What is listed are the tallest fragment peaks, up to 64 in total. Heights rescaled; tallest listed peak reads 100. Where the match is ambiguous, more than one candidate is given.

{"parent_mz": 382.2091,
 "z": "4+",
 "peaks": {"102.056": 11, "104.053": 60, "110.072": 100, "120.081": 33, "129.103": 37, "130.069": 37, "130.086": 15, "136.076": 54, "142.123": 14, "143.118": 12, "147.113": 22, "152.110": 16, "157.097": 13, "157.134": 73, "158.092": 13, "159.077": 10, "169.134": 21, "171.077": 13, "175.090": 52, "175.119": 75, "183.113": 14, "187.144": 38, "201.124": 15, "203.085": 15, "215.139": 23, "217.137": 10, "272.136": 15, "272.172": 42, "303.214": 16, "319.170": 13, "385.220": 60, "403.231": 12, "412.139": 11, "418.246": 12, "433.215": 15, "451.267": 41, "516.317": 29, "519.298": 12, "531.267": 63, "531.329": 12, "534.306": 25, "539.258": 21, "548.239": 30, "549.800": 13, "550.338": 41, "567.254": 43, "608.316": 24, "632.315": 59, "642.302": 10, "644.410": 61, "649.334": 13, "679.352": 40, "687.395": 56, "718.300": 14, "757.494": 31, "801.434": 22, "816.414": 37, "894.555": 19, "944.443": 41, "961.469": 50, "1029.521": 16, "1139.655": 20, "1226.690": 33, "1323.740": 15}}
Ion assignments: 104.05 (Imm-M); 110.07 (Imm-H); 129.10 (y1-H2O); 130.09 (y1-NH3); 147.11 (y1); 152.11 (y2++); 175.09 (a2); 203.09 (b2); 303.21 (y2); 385.22 (int(IDR)); 418.25 (y3); 531.33 (y4); 567.25 (int(PSSGTH)); 644.41 (y5); 757.49 (y6); 894.56 (y7); 1139.66 (y10); 1226.69 (y11); 1323.74 (y12)
Interpretation: MAPSSGTHIIIDRK
Estimated probability: 99%
Other contenders: n/a
PTMs: none | Theoretical neutral mass: 1524.8082 Da | Precursor error: -0.6 ppm | Protein match: Glycerol-3-phosphate dehydrogenase (Tb11.02.5280, Q384S7) | Position in protein: 311-324 | Species: Trypanosoma brucei | Order not fixed by the main ion series: M1-A2, S5-T7

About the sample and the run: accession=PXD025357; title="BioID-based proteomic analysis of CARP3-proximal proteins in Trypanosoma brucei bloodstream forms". The sample derives from Trypanosoma brucei. Experimental condition: material: cells; time: bloodstream form. The sample was digested using trypsin. Instrument of acquisition: Q Exactive. Fragment peaks have been charge-reduced to 1+ wherever their charge could be determined.